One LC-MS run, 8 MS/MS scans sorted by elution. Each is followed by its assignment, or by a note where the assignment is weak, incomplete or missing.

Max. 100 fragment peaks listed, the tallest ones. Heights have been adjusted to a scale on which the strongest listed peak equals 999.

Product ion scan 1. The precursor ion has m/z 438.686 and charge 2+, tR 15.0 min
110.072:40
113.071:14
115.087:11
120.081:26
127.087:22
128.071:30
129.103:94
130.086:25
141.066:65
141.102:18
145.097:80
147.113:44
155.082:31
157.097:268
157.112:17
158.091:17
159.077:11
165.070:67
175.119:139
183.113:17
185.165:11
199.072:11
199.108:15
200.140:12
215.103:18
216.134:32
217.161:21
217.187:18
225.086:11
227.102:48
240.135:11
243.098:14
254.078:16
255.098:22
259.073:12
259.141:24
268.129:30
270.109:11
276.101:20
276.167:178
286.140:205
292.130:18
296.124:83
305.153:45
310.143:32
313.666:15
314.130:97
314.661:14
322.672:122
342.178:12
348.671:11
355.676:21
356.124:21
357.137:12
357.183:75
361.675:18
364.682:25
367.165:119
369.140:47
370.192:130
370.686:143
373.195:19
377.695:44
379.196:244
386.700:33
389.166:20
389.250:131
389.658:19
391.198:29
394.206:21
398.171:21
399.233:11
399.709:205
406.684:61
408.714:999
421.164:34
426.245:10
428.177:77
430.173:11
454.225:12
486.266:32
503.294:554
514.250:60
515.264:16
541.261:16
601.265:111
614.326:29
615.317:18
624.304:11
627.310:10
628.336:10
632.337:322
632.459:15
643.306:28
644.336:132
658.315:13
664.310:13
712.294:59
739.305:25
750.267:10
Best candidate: M(+15.99)QSFGM(+31.99)K 0.40
Marked peaks: 120.081 [imm. F], 129.103 [y1-H2O], 130.086 [y1-NH3], 147.113 [y1], 259.073 [b2-NH3], 276.101 [b2], 292.130 [y5-H2O^2], 310.143 [y2], 367.165 [y3], 406.684 [precursor-CH4SO^2], 430.173 [precursor-NH3^2], 601.265 [y5], 712.294 [y6-NH3]

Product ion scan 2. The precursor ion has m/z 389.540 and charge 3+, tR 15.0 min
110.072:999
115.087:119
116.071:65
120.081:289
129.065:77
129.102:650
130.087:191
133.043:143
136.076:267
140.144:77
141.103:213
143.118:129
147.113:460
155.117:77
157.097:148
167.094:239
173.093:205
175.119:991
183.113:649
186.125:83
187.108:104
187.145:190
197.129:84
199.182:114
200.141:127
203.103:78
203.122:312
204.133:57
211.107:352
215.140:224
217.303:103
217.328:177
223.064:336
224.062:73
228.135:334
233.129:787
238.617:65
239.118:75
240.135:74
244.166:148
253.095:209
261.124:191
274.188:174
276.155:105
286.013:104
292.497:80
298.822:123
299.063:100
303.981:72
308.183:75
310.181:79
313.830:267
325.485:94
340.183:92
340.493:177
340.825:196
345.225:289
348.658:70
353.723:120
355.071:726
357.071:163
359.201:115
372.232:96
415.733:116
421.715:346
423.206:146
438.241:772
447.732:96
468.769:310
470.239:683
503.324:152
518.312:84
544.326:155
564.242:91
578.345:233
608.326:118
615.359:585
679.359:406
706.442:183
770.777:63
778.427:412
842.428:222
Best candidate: LNPYAK(+57.02)TM(+15.99)R 0.75
Marked peaks: 136.076 [imm. Y], 175.119 [y1], 200.141 [a2], 203.103 [y3-H2O^2], 211.107 [b2-NH3], 228.135 [b2], 308.183 [y5-CH4SO^2], 313.830 [y7^3], 340.183 [y5^2], 421.715 [y6^2], 423.206 [y3], 438.241 [y7-CH4SO^2], 470.239 [y7^2], 544.326 [y4-CH4SO], 608.326 [y4], 615.359 [y5-CH4SO], 679.359 [y5], 778.427 [y6-CH4SO], 842.428 [y6]

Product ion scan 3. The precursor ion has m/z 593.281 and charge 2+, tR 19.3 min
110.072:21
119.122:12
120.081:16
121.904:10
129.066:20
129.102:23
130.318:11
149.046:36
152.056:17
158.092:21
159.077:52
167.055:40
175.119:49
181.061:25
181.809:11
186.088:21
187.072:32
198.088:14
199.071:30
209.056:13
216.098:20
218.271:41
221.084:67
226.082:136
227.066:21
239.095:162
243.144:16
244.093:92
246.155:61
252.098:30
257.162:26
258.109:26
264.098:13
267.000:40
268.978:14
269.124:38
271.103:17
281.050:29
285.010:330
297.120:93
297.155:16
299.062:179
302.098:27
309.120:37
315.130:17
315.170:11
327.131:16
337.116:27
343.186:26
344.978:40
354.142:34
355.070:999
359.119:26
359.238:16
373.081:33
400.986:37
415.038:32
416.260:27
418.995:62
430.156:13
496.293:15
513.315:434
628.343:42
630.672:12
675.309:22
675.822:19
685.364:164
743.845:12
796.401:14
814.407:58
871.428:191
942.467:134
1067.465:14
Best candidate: ENAGED(+57.02)PGLAR 0.70 or ENAGE(+57.02)DPGLAR 0.05
Marked peaks (top candidate): 158.092 [y1-NH3], 175.119 [y1], 216.098 [a2], 226.082 [b2-H2O], 227.066 [b2-NH3], 244.093 [b2], 246.155 [y2], 257.162 [y5^2], 258.109 [internal AGE], 297.120 [b3-H2O], 315.130 [b3], 327.131 [internal D(+57.02)PG], 343.186 [y6^2], 354.142 [b4-H2O], 359.119 [internal GED(+57.02)], 359.238 [y3], 416.260 [y4], 430.156 [internal AGED(+57.02)], 496.293 [y5-NH3], 513.315 [y5], 685.364 [y6], 796.401 [y7-H2O], 814.407 [y7], 871.428 [y8], 942.467 [y9]

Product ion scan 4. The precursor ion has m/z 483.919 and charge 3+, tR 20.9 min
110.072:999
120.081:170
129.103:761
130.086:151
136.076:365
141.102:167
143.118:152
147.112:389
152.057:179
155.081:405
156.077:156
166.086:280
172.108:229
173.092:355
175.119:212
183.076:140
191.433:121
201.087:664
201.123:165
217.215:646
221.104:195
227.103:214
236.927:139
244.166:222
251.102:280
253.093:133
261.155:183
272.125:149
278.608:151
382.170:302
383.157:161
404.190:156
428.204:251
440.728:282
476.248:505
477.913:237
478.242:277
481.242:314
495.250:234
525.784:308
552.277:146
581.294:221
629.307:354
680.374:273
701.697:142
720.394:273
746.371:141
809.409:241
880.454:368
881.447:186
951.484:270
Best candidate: QAAEVAAEK(+57.02)SFNK 0.70
Marked peaks: 120.081 [imm. F], 129.103 [y1-H2O], 130.086 [y1-NH3], 147.112 [y1], 172.108 [a2], 183.076 [b2-NH3], 261.155 [y2], 272.125 [internal AAE], 382.170 [b4-H2O], 383.157 [b4-NH3], 440.728 [y7^2], 476.248 [y8^2], 477.913 [precursor-H2O^3], 478.242 [b9^2], 481.242 [b5-H2O], 495.250 [y4], 525.784 [y9^2], 552.277 [b6-H2O], 581.294 [y10-H2O^2], 680.374 [y5], 809.409 [y6], 880.454 [y7], 951.484 [y8]

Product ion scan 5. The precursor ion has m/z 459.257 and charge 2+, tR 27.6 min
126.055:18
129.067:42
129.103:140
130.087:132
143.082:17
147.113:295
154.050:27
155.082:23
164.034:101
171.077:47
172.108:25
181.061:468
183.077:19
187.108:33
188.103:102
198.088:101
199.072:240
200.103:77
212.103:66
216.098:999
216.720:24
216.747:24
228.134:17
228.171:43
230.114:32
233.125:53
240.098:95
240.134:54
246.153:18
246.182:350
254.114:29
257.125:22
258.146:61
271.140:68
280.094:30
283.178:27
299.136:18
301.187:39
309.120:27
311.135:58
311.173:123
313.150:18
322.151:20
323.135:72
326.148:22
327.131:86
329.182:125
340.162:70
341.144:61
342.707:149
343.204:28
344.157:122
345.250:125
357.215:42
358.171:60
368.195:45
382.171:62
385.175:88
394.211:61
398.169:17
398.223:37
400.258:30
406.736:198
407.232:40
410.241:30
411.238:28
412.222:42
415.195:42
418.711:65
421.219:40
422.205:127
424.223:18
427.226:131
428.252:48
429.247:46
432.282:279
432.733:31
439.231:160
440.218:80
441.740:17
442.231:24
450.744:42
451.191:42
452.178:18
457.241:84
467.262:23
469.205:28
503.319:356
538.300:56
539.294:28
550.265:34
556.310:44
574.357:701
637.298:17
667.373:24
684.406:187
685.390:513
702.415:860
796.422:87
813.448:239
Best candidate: SQQAASVVK 0.99
Calculated mass: 916.4978 Da | Bonds covered: 7 of 8 | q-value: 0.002 | Peptide ends: one end was not made by the enzyme | Residues the ladder does not order: S1-Q2
Marked peaks: 129.103 [y1-H2O], 130.087 [y1-NH3], 143.082 [internal AA], 147.113 [y1], 172.108 [internal QA-CO], 187.108 [internal SV], 188.103 [a2], 198.088 [b2-H2O], 199.072 [b2-NH3], 200.103 [internal QA], 212.103 [internal AAS-H2O], 216.098 [b2], 228.171 [y2-H2O], 230.114 [internal AAS], 240.134 [internal ASV-H2O], 246.182 [y2], 257.125 [internal QQ], 258.146 [internal ASV], 271.140 [internal QAA], 326.148 [b3-H2O], 327.131 [b3-NH3], 329.182 [internal AASV], 342.707 [y7-H2O^2], 344.157 [b3], 345.250 [y3], 357.215 [internal ASVV], 358.171 [internal QAAS], 398.169 [b4-NH3], 406.736 [y8-H2O^2], 407.232 [y8-NH3^2], 415.195 [b4], 432.282 [y4], 450.744 [precursor-NH3^2], 469.205 [b5-NH3], 503.319 [y5], 574.357 [y6], 684.406 [y7-H2O], 685.390 [y7-NH3], 702.415 [y7], 813.448 [y8-NH3]

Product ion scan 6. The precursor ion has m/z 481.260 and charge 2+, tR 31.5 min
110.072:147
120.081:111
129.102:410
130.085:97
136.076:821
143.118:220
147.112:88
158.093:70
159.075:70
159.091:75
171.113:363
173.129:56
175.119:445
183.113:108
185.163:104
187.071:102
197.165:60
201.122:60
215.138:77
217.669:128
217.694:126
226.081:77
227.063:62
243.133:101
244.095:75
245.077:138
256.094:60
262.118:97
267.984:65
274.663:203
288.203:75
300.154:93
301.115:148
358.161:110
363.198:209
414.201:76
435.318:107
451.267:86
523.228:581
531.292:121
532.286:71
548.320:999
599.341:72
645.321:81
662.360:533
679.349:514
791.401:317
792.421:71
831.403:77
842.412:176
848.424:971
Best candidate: LGENPYIR 0.99
Calculated mass: 960.5029 Da | Bonds covered: 7 of 7 | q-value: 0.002 | Peptide ends: one end was not made by the enzyme | Residues the ladder does not order: none
Marked peaks: 136.076 [imm. Y], 143.118 [a2], 158.093 [y1-NH3], 159.075 [internal GE-CO], 171.113 [b2], 175.119 [y1], 187.071 [internal GE], 274.663 [y4^2], 288.203 [y2], 300.154 [b3], 301.115 [internal GEN], 414.201 [b4], 451.267 [y3], 531.292 [y4-NH3], 548.320 [y4], 662.360 [y5], 791.401 [y6], 831.403 [y7-NH3], 848.424 [y7]

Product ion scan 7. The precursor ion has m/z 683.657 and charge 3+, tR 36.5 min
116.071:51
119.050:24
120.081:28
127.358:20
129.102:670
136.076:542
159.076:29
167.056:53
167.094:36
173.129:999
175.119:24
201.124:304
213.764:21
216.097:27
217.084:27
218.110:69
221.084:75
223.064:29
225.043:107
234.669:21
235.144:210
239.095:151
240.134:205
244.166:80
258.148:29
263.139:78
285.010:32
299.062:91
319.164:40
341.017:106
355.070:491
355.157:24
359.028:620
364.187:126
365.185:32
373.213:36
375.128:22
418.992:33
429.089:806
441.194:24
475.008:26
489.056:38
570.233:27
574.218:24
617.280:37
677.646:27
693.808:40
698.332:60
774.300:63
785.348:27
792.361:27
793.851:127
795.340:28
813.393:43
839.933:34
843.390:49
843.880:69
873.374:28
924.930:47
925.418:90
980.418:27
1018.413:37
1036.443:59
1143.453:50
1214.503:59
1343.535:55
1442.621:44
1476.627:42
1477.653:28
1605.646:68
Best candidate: SLYVAEYH(+57.02)SEPVEDEKP 0.50 or SLYVAEYHSE(+57.02)PVEDEKP 0.20 or SLYVAE(+57.02)YHSEPVEDEKP 0.05
Marked peaks (top candidate): 116.071 [y1], 136.076 [imm. Y], 173.129 [a2], 201.124 [b2], 244.166 [y2], 364.187 [b3], 373.213 [y3], 617.280 [y5], 677.646 [precursor-H2O^3], 693.808 [y11^2], 698.332 [y6-H2O], 785.348 [y13-NH3^2], 793.851 [y13^2], 813.393 [y7], 843.390 [y14^2], 924.930 [y15^2], 925.418 [y8-NH3]

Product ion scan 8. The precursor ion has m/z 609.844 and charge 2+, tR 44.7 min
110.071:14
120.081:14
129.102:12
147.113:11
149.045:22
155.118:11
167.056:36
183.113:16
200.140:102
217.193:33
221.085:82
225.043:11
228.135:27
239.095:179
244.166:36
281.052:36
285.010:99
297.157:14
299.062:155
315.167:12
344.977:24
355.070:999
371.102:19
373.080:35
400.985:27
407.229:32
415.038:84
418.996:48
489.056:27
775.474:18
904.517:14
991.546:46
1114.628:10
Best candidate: NISEGLVVYPK 0.90
Calculated mass: 1217.6656 Da | Bonds covered: 6 of 10 | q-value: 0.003 | Peptide ends: one end was not made by the enzyme | Residues the ladder does not order: N1-I2, G5-V8
Marked peaks: 129.102 [y1-H2O], 147.113 [y1], 200.140 [a2], 228.135 [b2], 244.166 [y2], 297.157 [b3-H2O], 315.167 [b3], 407.229 [y3], 775.474 [y7], 904.517 [y8], 991.546 [y9]

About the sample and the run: Organism of origin: Homo sapiens. Enzyme used for proteolysis: trypsin. Instrument: Q Exactive (fragmentation by HCD).